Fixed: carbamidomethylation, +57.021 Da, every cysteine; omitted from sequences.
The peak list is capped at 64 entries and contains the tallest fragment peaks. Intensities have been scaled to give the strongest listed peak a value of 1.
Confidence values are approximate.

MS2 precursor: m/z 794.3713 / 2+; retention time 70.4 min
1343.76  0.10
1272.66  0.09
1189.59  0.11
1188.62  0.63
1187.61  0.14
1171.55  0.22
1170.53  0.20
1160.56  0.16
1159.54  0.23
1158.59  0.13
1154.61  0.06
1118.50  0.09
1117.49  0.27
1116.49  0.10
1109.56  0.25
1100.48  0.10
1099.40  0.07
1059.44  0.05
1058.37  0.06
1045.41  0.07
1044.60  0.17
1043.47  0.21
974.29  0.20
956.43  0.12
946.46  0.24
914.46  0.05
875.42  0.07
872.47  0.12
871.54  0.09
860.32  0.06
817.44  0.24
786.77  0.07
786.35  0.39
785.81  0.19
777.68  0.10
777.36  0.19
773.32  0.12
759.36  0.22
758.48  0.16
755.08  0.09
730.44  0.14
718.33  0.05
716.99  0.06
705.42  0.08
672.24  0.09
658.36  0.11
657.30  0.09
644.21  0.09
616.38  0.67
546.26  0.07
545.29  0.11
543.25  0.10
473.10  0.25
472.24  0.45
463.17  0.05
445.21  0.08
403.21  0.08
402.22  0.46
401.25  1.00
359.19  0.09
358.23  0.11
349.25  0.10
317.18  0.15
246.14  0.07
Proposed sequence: MNALDGDLTNAAPER - 0.99
Calculated monoisotopic mass: 1586.7359 Da; Precursor mass error: -4.9 ppm; Protein: PH domain-containing protein (AB1Y20_014617, A0AB34ICK0); Residues: 80-94; Observed mass: 1586.728 Da
Fragment annotation: 401.25 (y(3)) | 472.24 (y(4)) | 543.25 (y(5)) | 657.30 (y(6)) | 758.48 (y(7)) | 871.54 (y(8)) | 1043.47 (y(10)) | 1158.59 (y(11)) | 246.14 (b(2)) | 317.18 (b(3)) | 545.29 (b(5)) | 1116.49 (b(11)) | 1187.61 (b(12)) | 914.46 (b(9)-17) | 1099.40 (b(11)-17) | 1170.53 (b(12)-17) | 1159.54 (a(12)) | 786.35 (precursor-17^2+) | 1044.60 (y(10) isotope)

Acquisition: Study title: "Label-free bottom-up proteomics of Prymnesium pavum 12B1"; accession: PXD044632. This one is from Prymnesium parvum. The proteins underwent trypsin digestion. Spectra were recorded on Orbitrap Fusion using CID fragmentation. Fragment tolerance: 0.5 m/z.